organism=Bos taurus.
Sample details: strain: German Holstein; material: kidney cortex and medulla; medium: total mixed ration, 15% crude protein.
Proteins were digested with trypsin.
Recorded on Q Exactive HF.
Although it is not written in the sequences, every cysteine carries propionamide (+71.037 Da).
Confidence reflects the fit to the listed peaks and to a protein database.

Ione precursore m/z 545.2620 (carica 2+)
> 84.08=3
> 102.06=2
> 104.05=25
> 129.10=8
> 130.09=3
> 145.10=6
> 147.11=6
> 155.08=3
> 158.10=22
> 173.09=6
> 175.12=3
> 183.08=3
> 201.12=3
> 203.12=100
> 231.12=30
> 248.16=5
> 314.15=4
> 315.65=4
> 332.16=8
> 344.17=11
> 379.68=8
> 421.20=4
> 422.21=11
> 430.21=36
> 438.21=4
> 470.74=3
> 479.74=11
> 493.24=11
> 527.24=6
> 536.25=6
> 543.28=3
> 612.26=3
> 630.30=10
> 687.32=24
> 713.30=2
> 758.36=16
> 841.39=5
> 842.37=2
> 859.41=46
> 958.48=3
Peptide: MVTAGHACTK
Probability: 99%
Modified residues: only the fixed ones
Elemental formula: C44H76N14O14S2
Monoisotopic mass: 1088.5107 Da
Error: -1.1 ppm
Intensity explained: 90%
Backbone bonds with an ion: 9 of 9
Source protein: Fructose-bisphosphate aldolase B (ALDOB, Q3T0S5)
Residues: 233-242
Ions assigned:
> 84.08=3 = imm K-NH3
> 102.06=2 = ?
> 104.05=25 = imm M
> 129.10=8 = y1-H2O
> 130.09=3 = y1-NH3
> 145.10=6 = int TA-CO
> 147.11=6 = y1
> 155.08=3 = int TA-H2O
> 158.10=22 = ?
> 173.09=6 = int TA
> 175.12=3 = ?
> 183.08=3 = ?
> 201.12=3 = int VT
> 203.12=100 = a2
> 231.12=30 = b2
> 248.16=5 = y2
> 314.15=4 = b3-H2O
> 315.65=4 = y5(2+)
> 332.16=8 = b3
> 344.17=11 = y6(2+)
> 379.68=8 = y7(2+)
> 421.20=4 = y8-H2O(2+)
> 422.21=11 = y3
> 430.21=36 = y8(2+)
> 438.21=4 = ?
> 470.74=3 = y9-H2O(2+)
> 479.74=11 = y9(2+)
> 493.24=11 = y4
> 527.24=6 = ?
> 536.25=6 = p-H2O(2+)
> 543.28=3 = ?
> 612.26=3 = ?
> 630.30=10 = y5
> 687.32=24 = y6
> 713.30=2 = ?
> 758.36=16 = y7
> 841.39=5 = y8-H2O
> 842.37=2 = b8
> 859.41=46 = y8
> 958.48=3 = y9